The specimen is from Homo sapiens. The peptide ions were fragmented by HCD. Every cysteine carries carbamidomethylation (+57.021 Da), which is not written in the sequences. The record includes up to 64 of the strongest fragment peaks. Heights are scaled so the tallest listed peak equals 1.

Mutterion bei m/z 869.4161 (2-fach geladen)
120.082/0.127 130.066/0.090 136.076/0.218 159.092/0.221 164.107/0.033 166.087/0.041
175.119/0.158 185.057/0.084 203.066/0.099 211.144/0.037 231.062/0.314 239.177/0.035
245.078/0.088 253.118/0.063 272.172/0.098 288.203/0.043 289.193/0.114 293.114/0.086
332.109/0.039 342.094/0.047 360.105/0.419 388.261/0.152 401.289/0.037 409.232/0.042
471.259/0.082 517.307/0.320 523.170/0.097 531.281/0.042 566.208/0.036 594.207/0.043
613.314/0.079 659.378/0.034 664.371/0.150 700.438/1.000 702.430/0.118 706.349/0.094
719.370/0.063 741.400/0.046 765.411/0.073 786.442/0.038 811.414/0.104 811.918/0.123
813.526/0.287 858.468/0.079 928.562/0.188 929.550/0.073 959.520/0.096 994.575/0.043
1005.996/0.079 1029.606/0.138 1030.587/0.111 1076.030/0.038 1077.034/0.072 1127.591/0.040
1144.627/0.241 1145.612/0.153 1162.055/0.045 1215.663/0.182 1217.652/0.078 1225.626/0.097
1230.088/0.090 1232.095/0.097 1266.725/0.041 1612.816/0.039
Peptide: DDEYADTDIPTTLIR - secure
Precursor error: +4.1 ppm | Bonds covered: 10 of 14 | Protein: Protein Red (IK, Q13123) | Taxon: Homo sapiens | Observed mass: 1736.818 Da | Residues whose order the peaks leave open: T7-D8, P10-T12
What each peak is: 175.119 y1; 288.203 y2; 401.289 y3; 700.438 y6; 813.526 y7; 1029.606 y9; 1144.627 y10; 1215.663 y11; 231.062 b2; 360.105 b3; 523.170 b4; 594.207 b5; 1127.591 y10-NH3; 342.094 b3-H2O; 203.066 a2; 332.109 a3; 566.208 a5; 211.144 internal-IP; 245.078 internal-DE; 293.114 internal-EY; 136.076 Imm-Y